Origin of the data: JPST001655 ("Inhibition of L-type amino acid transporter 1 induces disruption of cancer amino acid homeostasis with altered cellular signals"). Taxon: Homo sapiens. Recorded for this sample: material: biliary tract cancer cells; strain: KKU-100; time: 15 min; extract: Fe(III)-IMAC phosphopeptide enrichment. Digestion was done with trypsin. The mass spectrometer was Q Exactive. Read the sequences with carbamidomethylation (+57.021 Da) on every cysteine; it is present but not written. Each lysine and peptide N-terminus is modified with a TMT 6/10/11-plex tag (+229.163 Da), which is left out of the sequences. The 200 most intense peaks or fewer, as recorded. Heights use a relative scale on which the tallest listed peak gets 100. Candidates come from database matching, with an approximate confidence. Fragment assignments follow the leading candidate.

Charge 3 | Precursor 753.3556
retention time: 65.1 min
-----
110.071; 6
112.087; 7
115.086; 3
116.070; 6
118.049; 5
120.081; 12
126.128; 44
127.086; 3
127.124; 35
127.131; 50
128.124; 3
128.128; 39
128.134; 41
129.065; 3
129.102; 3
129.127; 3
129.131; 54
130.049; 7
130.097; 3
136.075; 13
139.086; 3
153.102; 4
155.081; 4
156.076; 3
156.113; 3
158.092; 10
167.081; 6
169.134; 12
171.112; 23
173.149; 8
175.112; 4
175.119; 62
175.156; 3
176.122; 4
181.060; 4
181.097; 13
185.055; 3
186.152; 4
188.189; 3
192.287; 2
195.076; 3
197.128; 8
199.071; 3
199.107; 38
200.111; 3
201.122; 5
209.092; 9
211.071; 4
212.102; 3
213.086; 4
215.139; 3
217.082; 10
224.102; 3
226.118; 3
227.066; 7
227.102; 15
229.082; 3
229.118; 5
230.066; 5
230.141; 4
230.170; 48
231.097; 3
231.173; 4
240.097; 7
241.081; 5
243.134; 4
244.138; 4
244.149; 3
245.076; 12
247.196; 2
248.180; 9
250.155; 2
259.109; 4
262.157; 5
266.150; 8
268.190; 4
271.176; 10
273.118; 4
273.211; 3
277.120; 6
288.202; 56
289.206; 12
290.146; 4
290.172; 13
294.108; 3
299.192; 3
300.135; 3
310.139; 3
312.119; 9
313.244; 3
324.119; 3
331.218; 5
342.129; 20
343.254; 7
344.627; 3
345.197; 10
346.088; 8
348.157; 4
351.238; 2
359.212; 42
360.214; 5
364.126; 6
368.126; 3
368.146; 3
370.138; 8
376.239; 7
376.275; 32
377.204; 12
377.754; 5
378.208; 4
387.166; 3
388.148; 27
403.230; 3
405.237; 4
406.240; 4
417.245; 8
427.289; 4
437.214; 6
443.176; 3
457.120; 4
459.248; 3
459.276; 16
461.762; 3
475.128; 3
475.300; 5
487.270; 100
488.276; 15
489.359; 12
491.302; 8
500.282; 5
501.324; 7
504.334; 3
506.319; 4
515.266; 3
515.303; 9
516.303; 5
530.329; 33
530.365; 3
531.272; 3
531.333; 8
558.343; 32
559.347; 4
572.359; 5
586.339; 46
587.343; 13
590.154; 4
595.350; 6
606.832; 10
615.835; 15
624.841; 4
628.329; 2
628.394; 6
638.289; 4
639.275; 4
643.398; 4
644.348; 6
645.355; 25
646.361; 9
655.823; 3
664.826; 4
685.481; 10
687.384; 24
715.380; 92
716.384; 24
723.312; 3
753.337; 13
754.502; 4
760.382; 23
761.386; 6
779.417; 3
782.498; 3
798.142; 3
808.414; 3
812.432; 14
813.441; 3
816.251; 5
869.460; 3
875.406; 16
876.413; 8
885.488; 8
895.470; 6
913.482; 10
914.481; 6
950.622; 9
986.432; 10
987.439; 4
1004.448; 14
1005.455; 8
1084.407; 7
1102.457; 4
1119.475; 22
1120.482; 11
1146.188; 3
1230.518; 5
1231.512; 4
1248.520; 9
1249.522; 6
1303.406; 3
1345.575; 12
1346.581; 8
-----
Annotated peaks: y1 at 175.119, y2 at 288.202, y3 at 417.245, y4 at 530.329, y5 at 645.355, y6 at 760.382, y7 at 875.406, y8 at 1004.448, y9 at 1119.475, y10 at 1248.520, y11 at 1345.575, b1 at 359.212, b2 at 487.270, b3 at 586.339, b4 at 715.380, b5 at 812.432, b6 at 913.482, y1-17 at 158.092, y2-17 at 271.176, y5-17 at 628.329, y8-18 at 986.432, y9-17 at 1102.457, y10-18 at 1230.518, b6-18 at 895.470, a1 at 331.218, a2 at 459.276, a3 at 558.343, a4 at 687.384, a6 at 885.488, internal PT-28 at 171.112, internal PT-18 at 181.097, internal PT at 199.107, internal VE-28 at 201.122, internal EP-18 at 209.092, internal IE-28 at 215.139, internal ED-28 at 217.082, internal ED-18 at 227.066, internal EP at 227.102, internal VE at 229.118, internal IE at 243.134, internal ED at 245.076, internal PED-18 at 324.119, internal PED at 342.129, internal DDD at 346.088, internal TPED at 443.176, internal DEDD at 475.128, Imm-R-17 at 112.087, cleaved tag at 230.170, tag reporter at 126.128, tag reporter at 127.124, tag reporter at 127.131, tag reporter at 128.124, tag reporter at 128.128, tag reporter at 128.134, tag reporter at 129.127, tag reporter at 129.131, y1 M+1 at 176.122, internal PT M+1 at 200.111, cleaved tag M+1 at 231.173, y2 M+1 at 289.206, b1 M+1 at 360.214, b2 M+1 at 488.276, y4 M+1 at 531.333, a3 M+1 at 559.347, b3 M+1 at 587.343, y5 M+1 at 646.361, b4 M+1 at 716.384, y6 M+1 at 761.386, b5 M+1 at 813.441, y7 M+1 at 876.413, b6 M+1 at 914.481, y8-18 M+1 at 987.439, y8 M+1 at 1005.455, y9 M+1 at 1120.482, y10-18 M+1 at 1231.512, y10 M+1 at 1249.522, y11 M+1 at 1346.581
Ranking:
#1 EQVEPTPEDEDDDIELR (firm, 99%)
Modifications: only the fixed ones; Molecular formula: C91[13C]4H149N22[15N]O40; Calculated mass: 2257.0437 Da; Precursor mass error: +0.6 ppm; Cleavages seen: 16 of 16; From protein: Retrotransposon-derived protein PEG10 (PEG10, Q86TG7); Location: 46-62; Organism: Homo sapiens; Observed mass: 2257.045 Da; Residues the ladder does not order: none